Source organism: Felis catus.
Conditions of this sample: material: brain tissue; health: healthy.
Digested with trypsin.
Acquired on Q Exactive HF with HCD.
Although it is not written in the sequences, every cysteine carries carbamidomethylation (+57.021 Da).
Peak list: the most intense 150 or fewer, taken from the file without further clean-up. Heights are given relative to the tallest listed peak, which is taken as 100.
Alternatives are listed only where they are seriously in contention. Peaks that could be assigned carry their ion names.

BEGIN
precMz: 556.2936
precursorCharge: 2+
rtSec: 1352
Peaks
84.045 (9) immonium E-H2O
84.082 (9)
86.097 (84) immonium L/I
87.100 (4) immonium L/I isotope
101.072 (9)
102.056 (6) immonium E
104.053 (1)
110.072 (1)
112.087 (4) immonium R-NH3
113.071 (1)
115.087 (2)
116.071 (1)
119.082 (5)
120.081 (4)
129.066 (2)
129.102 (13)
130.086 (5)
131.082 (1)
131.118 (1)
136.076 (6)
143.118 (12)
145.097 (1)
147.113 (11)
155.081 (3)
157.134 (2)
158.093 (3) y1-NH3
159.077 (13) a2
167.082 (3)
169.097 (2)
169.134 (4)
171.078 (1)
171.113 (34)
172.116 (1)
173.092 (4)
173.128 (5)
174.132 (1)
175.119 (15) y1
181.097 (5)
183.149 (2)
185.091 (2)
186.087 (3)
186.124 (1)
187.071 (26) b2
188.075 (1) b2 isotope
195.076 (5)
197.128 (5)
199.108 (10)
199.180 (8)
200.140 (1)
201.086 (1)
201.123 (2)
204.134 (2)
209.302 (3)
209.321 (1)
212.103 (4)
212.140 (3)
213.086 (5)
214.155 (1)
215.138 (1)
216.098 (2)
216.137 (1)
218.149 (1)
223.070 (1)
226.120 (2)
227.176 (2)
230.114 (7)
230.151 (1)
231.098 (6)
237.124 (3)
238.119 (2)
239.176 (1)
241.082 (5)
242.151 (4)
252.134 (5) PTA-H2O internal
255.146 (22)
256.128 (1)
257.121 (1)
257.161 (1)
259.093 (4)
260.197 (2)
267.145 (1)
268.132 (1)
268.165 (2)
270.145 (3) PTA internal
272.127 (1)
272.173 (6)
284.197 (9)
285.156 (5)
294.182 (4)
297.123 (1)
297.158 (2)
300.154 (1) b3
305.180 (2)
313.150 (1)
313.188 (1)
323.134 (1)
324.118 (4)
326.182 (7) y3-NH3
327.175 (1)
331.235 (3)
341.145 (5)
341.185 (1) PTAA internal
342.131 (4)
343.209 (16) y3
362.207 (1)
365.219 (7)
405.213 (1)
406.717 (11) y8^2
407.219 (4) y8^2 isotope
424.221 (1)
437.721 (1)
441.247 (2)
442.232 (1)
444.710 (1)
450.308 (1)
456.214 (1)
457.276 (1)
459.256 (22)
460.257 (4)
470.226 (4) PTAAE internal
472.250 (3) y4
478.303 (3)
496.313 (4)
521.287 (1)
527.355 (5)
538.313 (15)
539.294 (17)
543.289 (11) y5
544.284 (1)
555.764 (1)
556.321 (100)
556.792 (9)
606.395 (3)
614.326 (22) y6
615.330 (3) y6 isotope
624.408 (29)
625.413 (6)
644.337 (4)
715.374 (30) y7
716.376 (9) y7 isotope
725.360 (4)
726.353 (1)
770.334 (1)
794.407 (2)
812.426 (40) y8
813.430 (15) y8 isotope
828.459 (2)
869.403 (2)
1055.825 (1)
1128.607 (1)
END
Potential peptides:
1) DALPTAAEPAR, probability 0.98
Modified residues: none | Chemical formula: C47H78N14O17 | Monoisotopic mass: 1110.5669 Da | Bonds covered: 8 of 10 | Stretches of unproven order: D1-A2, P9-A10